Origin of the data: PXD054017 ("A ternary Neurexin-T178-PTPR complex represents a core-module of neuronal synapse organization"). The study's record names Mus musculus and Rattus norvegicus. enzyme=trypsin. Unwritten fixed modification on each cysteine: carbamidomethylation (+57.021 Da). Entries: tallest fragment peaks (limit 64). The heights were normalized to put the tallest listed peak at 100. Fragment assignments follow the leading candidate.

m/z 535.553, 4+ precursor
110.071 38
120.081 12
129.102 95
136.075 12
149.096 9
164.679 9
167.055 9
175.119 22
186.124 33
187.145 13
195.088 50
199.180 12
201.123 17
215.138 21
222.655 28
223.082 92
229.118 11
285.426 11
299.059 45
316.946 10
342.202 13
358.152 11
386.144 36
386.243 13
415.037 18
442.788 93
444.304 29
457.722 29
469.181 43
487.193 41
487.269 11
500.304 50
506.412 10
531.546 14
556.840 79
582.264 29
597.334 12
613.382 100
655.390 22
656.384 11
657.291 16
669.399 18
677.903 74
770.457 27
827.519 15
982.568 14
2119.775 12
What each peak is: [(175.119, "y1"), (444.304, "y3"), (222.655, "y3²⁺"), (386.243, "y6²⁺"), (442.788, "y7²⁺"), (500.304, "y8²⁺"), (556.840, "y9²⁺"), (613.382, "y10²⁺"), (677.903, "y11²⁺"), (770.457, "y13²⁺"), (223.082, "b2"), (386.144, "b3"), (487.193, "b4"), (657.291, "b6"), (457.722, "b8²⁺"), (655.390, "y5-NH3"), (982.568, "y8-NH3"), (669.399, "y11-NH3²⁺"), (469.181, "b4-H2O"), (582.264, "b5-H2O"), (195.088, "a2"), (358.152, "a3"), (186.124, "internal-GK"), (187.145, "internal-TI-CO"), (201.123, "internal-ID-CO"), (215.138, "internal-TI"), (229.118, "internal-ID"), (342.202, "internal-IID"), (110.071, "imm(H)"), (136.075, "imm(Y)")]
Match: [+27.9949]-GHYTIGKEIIDLVLDRIR [high, 90%]
Mods: formylation on the N-terminus | Formula: C96H159N27O28 | Monoisotopic mass: 2138.1848 Da | Matched intensity: 77% | Backbone bonds with an ion: 13 of 17 | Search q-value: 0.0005